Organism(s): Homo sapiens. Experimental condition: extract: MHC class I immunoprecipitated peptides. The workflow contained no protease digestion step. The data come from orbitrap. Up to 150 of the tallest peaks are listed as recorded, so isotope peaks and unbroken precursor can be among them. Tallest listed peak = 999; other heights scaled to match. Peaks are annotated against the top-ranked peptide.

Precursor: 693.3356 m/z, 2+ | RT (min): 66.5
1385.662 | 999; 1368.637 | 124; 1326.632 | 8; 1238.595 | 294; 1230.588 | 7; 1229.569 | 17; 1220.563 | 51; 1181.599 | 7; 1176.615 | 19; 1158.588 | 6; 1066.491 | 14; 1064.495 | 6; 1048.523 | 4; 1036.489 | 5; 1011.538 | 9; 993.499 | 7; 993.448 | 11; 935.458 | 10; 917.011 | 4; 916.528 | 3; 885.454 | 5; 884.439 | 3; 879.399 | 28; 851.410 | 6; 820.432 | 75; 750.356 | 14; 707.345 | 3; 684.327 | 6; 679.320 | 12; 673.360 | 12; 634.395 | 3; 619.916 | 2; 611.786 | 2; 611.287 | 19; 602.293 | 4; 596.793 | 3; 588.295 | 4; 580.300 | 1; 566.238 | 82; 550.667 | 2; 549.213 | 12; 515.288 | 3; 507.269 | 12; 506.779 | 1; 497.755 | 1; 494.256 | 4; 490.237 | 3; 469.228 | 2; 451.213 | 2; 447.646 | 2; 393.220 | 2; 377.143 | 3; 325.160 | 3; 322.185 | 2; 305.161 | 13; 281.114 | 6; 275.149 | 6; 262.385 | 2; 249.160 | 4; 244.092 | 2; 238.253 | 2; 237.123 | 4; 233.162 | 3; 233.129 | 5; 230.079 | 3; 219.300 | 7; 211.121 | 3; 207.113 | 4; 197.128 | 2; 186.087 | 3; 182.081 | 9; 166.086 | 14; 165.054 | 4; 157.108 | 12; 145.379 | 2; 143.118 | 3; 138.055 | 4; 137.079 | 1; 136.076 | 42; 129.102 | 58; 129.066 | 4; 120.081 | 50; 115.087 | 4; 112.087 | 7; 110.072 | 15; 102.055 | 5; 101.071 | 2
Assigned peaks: 166.086 y1 +F, 322.185 y2 +R, 393.220 y3 +A, 507.269 y4 +N, 707.345 y6 +AE, 820.432 y7 +L, 935.458 y8 +D, 1066.491 y9 +M, 1229.569 y10 +Y, 451.213 b3 +RYM, 566.238 b4 +D, 679.320 b5 +L, 750.356 b6 +A, 879.399 b7 +E, 993.448 b8 +N, 1064.495 b9 +A, 1220.563 b10 +R, 305.161 y2-NH3, 490.237 y4-NH3, 549.213 b4-NH3, 851.410 a7, 1036.489 a9, 684.327 parent-H2O++, 1385.662 parent, 102.055 imm E, 112.087 imm R-NH3, 120.081 imm F, 136.076 imm Y, 137.079 imm Y isotope
Peptide matches:
* RYMDLAENARF: confident, 99%
Mods: none
Formula: C60H92N18O18S
Monoisotopic mass: 1384.6558 Da
Mass error: +0.6 ppm
Explained intensity: 67%
Taxon: Homo sapiens
Residues the ladder does not order: none